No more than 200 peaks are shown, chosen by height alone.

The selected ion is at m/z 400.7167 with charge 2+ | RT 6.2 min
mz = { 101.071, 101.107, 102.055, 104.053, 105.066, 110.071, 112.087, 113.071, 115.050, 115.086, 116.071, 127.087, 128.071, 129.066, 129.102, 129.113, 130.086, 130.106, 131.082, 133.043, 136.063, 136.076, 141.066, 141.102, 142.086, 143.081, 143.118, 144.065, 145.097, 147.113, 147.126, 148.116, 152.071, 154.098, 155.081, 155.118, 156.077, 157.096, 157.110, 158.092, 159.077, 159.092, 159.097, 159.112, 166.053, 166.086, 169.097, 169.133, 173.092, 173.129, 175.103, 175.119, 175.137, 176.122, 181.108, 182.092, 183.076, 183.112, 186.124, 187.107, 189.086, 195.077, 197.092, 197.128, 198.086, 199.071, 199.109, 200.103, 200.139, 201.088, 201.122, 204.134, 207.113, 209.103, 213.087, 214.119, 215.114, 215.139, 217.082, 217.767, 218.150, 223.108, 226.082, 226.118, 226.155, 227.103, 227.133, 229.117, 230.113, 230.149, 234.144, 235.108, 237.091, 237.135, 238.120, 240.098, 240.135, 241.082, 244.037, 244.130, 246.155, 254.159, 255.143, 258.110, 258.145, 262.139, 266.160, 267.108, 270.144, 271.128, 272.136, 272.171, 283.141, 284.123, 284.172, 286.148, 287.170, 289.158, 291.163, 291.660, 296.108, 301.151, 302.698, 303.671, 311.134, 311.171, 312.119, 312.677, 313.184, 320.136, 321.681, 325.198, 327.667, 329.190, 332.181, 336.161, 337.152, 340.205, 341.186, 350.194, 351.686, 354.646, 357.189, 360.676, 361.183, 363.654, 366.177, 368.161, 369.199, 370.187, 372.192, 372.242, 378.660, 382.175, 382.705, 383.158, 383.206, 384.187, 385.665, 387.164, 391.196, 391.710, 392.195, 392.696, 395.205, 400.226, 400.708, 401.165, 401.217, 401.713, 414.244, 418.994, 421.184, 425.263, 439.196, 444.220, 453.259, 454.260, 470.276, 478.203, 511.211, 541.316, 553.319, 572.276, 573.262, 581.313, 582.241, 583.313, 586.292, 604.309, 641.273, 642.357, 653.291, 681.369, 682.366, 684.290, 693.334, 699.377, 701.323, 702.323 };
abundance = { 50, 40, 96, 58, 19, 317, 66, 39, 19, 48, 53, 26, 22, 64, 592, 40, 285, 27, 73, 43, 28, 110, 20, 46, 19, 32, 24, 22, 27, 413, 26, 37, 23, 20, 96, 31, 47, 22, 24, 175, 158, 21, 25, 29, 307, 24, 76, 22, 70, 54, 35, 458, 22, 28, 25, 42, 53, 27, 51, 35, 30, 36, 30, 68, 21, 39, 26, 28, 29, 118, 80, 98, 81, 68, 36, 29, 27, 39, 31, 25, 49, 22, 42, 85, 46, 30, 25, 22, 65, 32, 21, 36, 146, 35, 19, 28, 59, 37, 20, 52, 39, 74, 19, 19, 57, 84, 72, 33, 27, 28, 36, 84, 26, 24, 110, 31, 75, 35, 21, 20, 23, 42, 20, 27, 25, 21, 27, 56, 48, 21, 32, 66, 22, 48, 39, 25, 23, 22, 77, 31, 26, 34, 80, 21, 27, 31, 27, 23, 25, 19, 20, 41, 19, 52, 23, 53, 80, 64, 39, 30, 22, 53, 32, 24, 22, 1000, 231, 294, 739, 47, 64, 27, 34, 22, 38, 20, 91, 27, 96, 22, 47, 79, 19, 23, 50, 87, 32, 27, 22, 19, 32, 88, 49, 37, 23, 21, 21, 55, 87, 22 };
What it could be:
1) TGTASVHK | 0.99
Formula: C33H57N11O12 | Calculated mass: 799.4188 Da | Error: +0.0 ppm | Backbone bonds with an ion: 6 of 7
Assignments: 101.107 (imm. K) | 110.071 (imm. H) | 129.102 (y1-H2O) | 130.086 (y1-NH3) | 130.106 (y1-H2O isotope) | 131.082 (a2) | 141.066 (b2-H2O) | 147.113 (y1) | 148.116 (y1 isotope) | 159.077 (b2) | 230.113 (int GTA) | 240.135 (int ASV-H2O) | 258.145 (int ASV) | 266.160 (y2-H2O) | 284.172 (y2) | 312.677 (y6-H2O++) | 321.681 (y6++) | 327.667 (b7++) | 341.186 (y7-H2O++) | 350.194 (y7++) | 391.710 (p-H2O++) | 395.205 (int ASVH) | 470.276 (y4) | 541.316 (y5) | 642.357 (y6) | 681.369 (y7-H2O) | 699.377 (y7)

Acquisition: The study's record names Homo sapiens and Mus musculus. Recorded for this sample: material: pancreatic islets. Proteins were subjected to digestion with trypsin. The peptide ions were fragmented by HCD; the mass spectrometer was Q Exactive.